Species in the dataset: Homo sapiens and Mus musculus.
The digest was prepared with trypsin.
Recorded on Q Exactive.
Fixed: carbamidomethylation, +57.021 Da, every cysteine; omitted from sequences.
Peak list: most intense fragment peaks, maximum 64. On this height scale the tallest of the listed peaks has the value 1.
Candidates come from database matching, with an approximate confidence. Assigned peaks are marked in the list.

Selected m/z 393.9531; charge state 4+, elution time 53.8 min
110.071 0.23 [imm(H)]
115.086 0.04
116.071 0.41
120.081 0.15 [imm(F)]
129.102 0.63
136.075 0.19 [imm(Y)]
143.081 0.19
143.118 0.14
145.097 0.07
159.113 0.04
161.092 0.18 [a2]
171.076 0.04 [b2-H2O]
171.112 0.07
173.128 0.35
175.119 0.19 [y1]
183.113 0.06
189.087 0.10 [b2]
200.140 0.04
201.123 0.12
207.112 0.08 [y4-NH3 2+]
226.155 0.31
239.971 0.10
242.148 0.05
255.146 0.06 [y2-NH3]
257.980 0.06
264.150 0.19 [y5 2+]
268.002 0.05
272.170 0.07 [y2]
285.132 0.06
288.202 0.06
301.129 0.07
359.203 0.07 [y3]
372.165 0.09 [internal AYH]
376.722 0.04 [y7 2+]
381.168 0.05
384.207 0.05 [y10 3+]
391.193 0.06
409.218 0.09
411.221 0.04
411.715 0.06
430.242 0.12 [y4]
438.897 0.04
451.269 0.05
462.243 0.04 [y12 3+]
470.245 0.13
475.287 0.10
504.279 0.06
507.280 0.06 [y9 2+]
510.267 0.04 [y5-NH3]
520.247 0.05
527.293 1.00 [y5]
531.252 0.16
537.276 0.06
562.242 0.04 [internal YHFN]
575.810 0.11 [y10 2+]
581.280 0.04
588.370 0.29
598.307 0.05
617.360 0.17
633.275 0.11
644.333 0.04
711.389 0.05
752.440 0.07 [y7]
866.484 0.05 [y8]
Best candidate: STAYHFNPKPASPR
Posterior probability: 99%
Alternative assignments: n/a
PTMs: none; Explained intensity: 41%; Peptide ends: one end was not made by the enzyme; Stretches of unproven order: S1-T2, A3-Y4, P8-K9